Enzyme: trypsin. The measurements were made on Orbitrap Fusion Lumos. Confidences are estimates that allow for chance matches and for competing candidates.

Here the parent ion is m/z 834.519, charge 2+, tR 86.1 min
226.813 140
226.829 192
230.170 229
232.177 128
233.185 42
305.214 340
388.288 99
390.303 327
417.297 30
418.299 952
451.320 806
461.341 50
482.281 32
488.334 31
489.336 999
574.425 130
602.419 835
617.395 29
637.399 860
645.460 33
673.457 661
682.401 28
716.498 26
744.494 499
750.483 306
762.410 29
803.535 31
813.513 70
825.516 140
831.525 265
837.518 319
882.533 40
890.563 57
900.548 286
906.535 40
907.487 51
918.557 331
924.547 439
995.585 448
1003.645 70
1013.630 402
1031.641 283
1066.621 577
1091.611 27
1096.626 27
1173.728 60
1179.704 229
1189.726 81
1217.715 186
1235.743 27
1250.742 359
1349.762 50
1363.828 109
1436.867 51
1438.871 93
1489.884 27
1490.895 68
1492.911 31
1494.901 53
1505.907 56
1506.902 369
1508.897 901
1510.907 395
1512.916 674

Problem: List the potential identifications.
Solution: (+304.21)-LAIAASSLWK(+304.21) (confidence 99%)

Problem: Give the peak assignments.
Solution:
y1 +K(+304.21) 451.32
y2 +W 637.40
y3 +L 750.48
y4 +S 837.52
y5 +S 924.55
y6 +A 995.59
y7 +A 1066.62
y8 +I 1179.70
y9 +A 1250.74
b1 +(+304.21)-L 418.30
b2 +A 489.34
b3 +I 602.42
b4 +A 673.46
b5 +A 744.49
b6 +S 831.53
b7 +S 918.56
b8 +L 1031.64
b9 +W 1217.72
y5-H2O 906.54
b6-H2O 813.51
b7-H2O 900.55
b8-H2O 1013.63
a1 390.30
a2 461.34
a3 574.43
a4 645.46
a5 716.50
a6 803.54
a7 890.56
a8 1003.65
a9 1189.73
precursor-H2O^2 825.52
tag ion 305.21

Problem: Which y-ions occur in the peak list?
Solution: y1, y2, y3, y4, y5, y6, y7, y8 and y9.

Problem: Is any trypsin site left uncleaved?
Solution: Missed sites: 0.

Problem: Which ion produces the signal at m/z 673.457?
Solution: The peak at m/z 673.457 is b4: the first 4 residues (LAIA), charge 1+.

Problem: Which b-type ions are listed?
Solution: b1, b2, b3, b4, b5, b6, b7, b8 and b9.